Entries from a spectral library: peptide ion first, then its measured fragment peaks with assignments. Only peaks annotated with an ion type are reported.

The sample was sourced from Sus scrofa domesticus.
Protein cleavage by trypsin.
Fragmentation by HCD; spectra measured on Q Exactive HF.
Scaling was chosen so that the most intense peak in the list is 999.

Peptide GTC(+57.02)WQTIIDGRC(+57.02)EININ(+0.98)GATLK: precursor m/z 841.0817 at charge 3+
187.144	151	int(TI-CO)
215.139	101	int(TI)
230.114	131	int(QT)
260.197	275	y2
301.097	970	b3-H2O
315.145	160	int(WQ)
347.117	279	int(C(+57.02)W)
361.245	263	y3
432.282	108	y4
471.294	90	y5-H2O
475.174	204	int(C(+57.02)WQ)
477.192	140	a4
489.304	995	y5
505.188	103	b4
604.331	848	y6
717.416	142	y7
723.873	999	y13²⁺
772.381	90	y14-H2O²⁺
772.876	130	y14-NH3²⁺
781.387	958	y14²⁺
828.923	91	y15-H2O²⁺
831.464	214	y8
837.928	779	y15²⁺
894.471	318	y16²⁺
944.994	734	y17²⁺
1000.020	97	y18-H2O²⁺
1000.516	416	y18-NH3²⁺
1009.024	335	y18²⁺
1102.065	251	y19²⁺
1446.741	152	y13
1561.767	140	y14
Est. probability: 0.99

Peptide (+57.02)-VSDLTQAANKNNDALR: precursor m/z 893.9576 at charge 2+
129.102	883	a1
129.112	42	Imm-R
175.119	254	y1
216.134	127	a2
226.119	120	b2-H2O
230.114	40	int(TQ)
244.130	267	b2
341.146	460	b3-H2O
359.156	999	b3
359.240	454	y3
417.198	63	int(SDLT)
444.245	138	a4
472.241	406	b4
474.267	84	y4
543.791	58	y10²⁺
555.278	385	b5-H2O
573.291	224	b5
588.311	119	y5
599.307	69	y11-NH3²⁺
599.805	73	y11-NH3²⁺ iso1
607.817	83	y11²⁺
649.828	56	y12-NH3²⁺
658.340	171	y12²⁺
683.337	89	b6-H2O
685.329	54	y6-NH3
701.346	103	b6
702.353	304	y6
705.876	45	y13-H2O²⁺
706.376	59	y13-H2O²⁺ iso1
714.882	203	y13²⁺
772.391	385	b7
807.393	57	y15-NH3²⁺
815.911	170	y15²⁺
825.403	42	b8-H2O
830.447	194	y7
843.419	62	b8
884.959	111	precursor-H2O²⁺
885.448	324	precursor-NH3²⁺
927.459	62	y8-NH3
944.490	425	y8
998.507	89	y9-NH3
1015.528	753	y9
1069.535	76	y10-NH3
1086.566	810	y10
1214.623	498	y11
1298.634	68	y12-NH3
1315.675	501	y12
1543.778	243	y14
1630.814	140	y15
Est. probability: 0.90